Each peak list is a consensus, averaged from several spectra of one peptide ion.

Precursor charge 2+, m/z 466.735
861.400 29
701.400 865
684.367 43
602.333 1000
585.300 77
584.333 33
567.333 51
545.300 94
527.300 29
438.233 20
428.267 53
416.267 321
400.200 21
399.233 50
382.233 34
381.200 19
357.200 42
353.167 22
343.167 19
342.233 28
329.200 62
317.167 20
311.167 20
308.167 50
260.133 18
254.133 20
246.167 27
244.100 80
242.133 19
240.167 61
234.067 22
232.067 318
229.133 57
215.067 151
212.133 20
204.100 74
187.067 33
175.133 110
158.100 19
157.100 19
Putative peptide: AC(cam)VGEGLAR, high
Chemical formula: C37H65N13O13S | Theoretical neutral mass: 931.4546 Da | Share of listed intensity explained: 73% | Backbone bonds with an ion: 5 of 8 | From protein: Cytochrome P450 2C7 (Cyp2c7, P05179) | Protein positions: 434-442
Peaks accounted for: 416.267 [y4], 545.300 [y5], 602.333 [y6], 701.400 [y7], 861.400 [y8], 232.067 [b2], 229.133 [y2-NH3], 399.233 [y4-NH3], 527.300 [y5-H2O], 584.333 [y6-H2O], 585.300 [y6-NH3], 684.367 [y7-NH3], 157.100 [int. VG], 343.167 [int. VGEG]

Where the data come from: Biological source: Rattus norvegicus. The fragmentation method was CID.